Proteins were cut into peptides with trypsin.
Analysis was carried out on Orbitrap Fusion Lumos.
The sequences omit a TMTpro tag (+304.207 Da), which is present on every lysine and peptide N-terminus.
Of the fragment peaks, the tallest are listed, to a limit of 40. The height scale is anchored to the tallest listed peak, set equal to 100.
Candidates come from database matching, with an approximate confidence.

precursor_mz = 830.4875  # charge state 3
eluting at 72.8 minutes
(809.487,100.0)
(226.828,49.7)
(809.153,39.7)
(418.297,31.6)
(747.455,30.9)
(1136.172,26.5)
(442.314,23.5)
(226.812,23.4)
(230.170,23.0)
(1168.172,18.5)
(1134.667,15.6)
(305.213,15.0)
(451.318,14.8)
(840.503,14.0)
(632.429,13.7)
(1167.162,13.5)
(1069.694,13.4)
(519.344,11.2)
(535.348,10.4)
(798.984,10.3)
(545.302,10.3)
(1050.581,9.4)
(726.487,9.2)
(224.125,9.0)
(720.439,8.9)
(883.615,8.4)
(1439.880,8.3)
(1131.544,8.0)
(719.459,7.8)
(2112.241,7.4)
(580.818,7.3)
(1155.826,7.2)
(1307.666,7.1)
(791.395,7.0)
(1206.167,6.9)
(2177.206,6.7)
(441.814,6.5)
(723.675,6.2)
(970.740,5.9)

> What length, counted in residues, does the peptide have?
A total of 15 residues.

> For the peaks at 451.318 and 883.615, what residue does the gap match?
A gap of 432.297 fits lysine (K) with a TMTpro tag, residue mass 432.302.

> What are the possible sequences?
ITLN[+0.9840]M[+15.9949]GVGEAIADKK
Confidence: 0.99

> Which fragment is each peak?
451.318 (y(1)+), 883.615 (y(2)+), 442.314 (y(2)++), 1069.694 (y(4)+), 535.348 (y(4)++), 1439.880 (y(8)+), 720.439 (y(8)++), 418.297 (b(1)+), 519.344 (b(2)+), 632.429 (b(3)+), 747.455 (b(4)+), 1050.581 (b(7)+), 1307.666 (b(10)+), 719.459 (a(4)+), 809.153 (p-CH4SO+++), 305.213 (whole tag), 809.487 (p-CH4SO+++ isotope)

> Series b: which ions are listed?
b1, b2, b3, b4, b7 and b10.

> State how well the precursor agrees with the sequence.
Theory gives m/z 830.4870; the error is then +0.6 ppm.

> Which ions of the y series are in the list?
y1, y2, y4 and y8.